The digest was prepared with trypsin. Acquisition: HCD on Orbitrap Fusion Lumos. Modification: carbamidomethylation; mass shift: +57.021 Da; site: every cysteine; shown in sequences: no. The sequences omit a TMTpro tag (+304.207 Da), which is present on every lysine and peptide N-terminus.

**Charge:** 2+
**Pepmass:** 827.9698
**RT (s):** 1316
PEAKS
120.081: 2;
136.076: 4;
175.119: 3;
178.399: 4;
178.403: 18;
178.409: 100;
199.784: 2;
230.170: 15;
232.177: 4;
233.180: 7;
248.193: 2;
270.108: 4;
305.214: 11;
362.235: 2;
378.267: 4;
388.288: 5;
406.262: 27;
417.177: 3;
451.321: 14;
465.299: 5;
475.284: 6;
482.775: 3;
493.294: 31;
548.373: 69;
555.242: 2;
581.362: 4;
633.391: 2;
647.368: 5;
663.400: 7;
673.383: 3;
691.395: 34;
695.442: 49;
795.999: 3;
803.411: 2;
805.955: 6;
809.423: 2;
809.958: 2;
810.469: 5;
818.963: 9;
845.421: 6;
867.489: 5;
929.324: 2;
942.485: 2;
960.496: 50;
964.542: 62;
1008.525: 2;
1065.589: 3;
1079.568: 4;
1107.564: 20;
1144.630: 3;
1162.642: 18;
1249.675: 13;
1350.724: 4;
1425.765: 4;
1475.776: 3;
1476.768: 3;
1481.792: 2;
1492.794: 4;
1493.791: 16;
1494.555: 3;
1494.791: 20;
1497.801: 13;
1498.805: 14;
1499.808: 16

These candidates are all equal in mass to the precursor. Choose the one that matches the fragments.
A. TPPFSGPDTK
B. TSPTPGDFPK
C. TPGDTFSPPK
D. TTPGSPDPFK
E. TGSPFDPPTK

TSPTPGDFPK (B). Matching b and y ions: 3 for A, 15 for B, 5 for C, 6 for D and 4 for E.

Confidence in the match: secure
Explained peaks:
  451.32 y1
  548.37 y2
  695.44 y3
  810.47 y4
  867.49 y5
  964.54 y6
  482.78 y6++
  1065.59 y7
  1162.64 y8
  1249.68 y9
  406.26 b1
  493.29 b2
  691.40 b4
  960.50 b7
  1107.56 b8
  1144.63 y8-H2O
  475.28 b2-H2O
  673.38 b4-H2O
  942.49 b7-H2O
  378.27 a1
  465.30 a2
  663.40 a4
  1079.57 a8
  818.96 precursor-H2O++
  270.11 PGD internal
  417.18 PGDF internal
  120.08 imm F
  305.21 intact tag